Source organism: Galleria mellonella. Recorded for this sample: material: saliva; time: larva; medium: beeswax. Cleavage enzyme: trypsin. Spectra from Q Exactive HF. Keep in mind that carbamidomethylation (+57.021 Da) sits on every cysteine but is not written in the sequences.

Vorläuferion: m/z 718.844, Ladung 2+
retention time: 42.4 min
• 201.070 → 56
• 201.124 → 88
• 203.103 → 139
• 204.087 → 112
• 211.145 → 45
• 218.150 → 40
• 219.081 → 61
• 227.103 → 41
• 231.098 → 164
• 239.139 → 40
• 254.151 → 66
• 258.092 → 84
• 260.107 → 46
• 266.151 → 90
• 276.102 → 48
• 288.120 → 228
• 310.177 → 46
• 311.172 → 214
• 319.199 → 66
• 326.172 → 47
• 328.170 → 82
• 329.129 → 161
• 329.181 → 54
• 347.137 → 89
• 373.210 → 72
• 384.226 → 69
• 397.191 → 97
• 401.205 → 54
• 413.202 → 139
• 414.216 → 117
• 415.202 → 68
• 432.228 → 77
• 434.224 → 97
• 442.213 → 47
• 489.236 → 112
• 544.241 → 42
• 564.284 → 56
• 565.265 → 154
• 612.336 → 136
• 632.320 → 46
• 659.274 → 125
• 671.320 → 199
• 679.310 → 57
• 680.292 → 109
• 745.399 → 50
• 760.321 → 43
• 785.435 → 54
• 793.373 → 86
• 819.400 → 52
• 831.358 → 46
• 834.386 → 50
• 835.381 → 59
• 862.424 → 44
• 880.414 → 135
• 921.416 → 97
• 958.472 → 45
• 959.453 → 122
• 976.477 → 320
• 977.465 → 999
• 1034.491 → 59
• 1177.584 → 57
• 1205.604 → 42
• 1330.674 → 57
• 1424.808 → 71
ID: AGMSLPSIDMN(+0.98)TAK [98%]
Modified residues: deamidation on N11; Molecular formula: C59H101N15O22S2; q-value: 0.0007; Order not shown by the fragments: A1-M3, A13-K14
Peak identities: y2-17 = 201.124, y2 = 218.150, internal GMS-18 = 258.092, b3 = 260.107, internal GMS = 276.102, internal N(+0.98)TA = 288.120, y3 = 319.199, b4-18 = 329.129, b4 = 347.137, y7^2 = 397.191, internal PSID = 413.202, y4 = 434.224, b5-18 = 442.213, y9^2 = 489.236, y5 = 565.265, internal PSIDMN(+0.98) = 659.274, y6 = 680.292, y7 = 793.373, y8 = 880.414, y9-18 = 959.453, y9 = 977.465, y11 = 1177.584